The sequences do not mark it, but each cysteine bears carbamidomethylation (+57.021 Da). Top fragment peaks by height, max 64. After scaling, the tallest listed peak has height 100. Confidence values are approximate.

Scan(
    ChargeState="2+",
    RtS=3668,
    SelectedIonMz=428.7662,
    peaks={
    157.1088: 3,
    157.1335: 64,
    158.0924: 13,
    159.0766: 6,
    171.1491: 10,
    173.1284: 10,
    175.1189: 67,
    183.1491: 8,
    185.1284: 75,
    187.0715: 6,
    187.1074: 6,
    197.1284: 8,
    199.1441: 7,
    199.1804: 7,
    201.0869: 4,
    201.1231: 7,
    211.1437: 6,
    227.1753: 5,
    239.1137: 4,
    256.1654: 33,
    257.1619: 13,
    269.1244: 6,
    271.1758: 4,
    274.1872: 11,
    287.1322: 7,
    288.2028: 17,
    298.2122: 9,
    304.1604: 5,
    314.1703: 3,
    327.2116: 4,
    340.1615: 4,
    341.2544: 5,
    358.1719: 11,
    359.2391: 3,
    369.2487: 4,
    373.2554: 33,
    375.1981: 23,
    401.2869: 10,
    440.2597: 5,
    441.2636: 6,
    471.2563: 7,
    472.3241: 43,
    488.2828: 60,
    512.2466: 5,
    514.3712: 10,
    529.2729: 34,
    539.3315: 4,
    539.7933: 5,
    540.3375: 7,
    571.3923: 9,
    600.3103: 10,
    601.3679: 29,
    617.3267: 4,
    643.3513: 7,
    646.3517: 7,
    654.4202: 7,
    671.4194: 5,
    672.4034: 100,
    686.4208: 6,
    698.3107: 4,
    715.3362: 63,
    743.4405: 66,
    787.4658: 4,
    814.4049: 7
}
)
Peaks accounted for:
  175.1189 y1
  304.1604 y2
  375.1981 y3
  488.2828 y4
  601.3679 y5
  672.4034 y6
  743.4405 y7
  185.1284 b2
  256.1654 b3
  369.2487 b4
  157.1088 y1-18
  158.0924 y1-17
  287.1322 y2-17
  358.1719 y3-17
  471.2563 y4-17
  157.1335 a2
  341.2544 a4
  199.1804 IL-28 internal
  201.0869 AE internal
  227.1753 IL internal
  298.2122 AIL internal
  314.1703 LAE internal
Peptide: IAAILAER (65%) / LAALLAER (35%)
Measured neutral mass: 855.518 Da

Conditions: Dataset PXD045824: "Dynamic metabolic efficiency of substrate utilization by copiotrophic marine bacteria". The study's record names Alteromonas macleodii and Ruegeria pomeroyi DSS-3. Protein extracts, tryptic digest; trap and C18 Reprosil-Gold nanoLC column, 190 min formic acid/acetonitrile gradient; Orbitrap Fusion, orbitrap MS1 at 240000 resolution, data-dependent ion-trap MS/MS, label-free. Sample conditions: strain: DSS-3; material: cells; medium: glucose + acetate. Proteins were proteolysed with trypsin. Recorded on Orbitrap Fusion.